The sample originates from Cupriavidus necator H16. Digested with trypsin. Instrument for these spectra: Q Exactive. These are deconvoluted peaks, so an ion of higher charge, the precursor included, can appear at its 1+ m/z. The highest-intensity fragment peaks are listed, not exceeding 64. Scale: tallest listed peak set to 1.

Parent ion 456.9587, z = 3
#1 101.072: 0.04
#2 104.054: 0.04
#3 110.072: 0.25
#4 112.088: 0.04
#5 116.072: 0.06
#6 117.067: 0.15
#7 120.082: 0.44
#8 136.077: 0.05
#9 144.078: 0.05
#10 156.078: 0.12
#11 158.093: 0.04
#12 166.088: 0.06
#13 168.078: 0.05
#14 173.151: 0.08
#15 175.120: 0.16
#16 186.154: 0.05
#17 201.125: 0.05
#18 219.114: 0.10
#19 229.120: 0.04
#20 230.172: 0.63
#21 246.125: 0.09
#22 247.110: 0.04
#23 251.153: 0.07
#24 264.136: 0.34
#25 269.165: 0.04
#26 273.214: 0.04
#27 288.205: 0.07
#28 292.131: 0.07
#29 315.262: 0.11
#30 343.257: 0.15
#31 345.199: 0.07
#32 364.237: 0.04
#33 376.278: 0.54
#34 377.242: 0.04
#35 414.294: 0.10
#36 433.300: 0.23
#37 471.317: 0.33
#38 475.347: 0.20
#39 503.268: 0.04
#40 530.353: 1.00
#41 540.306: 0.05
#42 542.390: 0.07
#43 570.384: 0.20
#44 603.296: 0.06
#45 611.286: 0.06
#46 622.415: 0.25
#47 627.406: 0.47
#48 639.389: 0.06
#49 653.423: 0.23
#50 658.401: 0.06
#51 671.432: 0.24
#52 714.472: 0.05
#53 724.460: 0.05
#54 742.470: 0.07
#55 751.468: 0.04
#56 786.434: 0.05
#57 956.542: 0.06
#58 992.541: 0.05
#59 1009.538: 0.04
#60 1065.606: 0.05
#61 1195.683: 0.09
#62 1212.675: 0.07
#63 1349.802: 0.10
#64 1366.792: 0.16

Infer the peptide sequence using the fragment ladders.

The precursor is at m/z 456.9587, its charge is 3+, and its neutral mass is 1367.854 Da.

For the y series, read from the C-terminus and start from water plus a proton (19.018):
y1 376.278: +357.260 = K(+229.16)
y2 433.300: +57.022 = G
y3 530.353: +97.053 = P
y4 627.406: +97.053 = P
Taking the last y ion from MH+ leaves 741.46 = an unresolved gap

For the b series, read from the N-terminus and start from a proton (1.007):
b1 343.257: +342.250 = L/I with the terminal +229.16
b2 414.294: +71.037 = A
b3 471.317: +57.023 = G
b4 570.384: +99.067 = V
b5 671.432: +101.048 = T
b6 742.470: +71.038 = A

Peptide: [TMT6plex]-IAGVTAPPGK[TMT6plex] | calculated mass: 1367.854 Da. Note that the steps do not separate L from I.

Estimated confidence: 99%
Annotation:
- internal VT, 201.125
- intact tag, 230.172
- a1, 315.262
- b1, 343.257
- y1, 376.278
- b2, 414.294
- y2, 433.300
- b3, 471.317
- y3, 530.353
- a4, 542.390
- b4, 570.384
- y4, 627.406
- b5-H2O, 653.423
- b5, 671.432
- a6, 714.472
- b6-H2O, 724.460
- b6, 742.470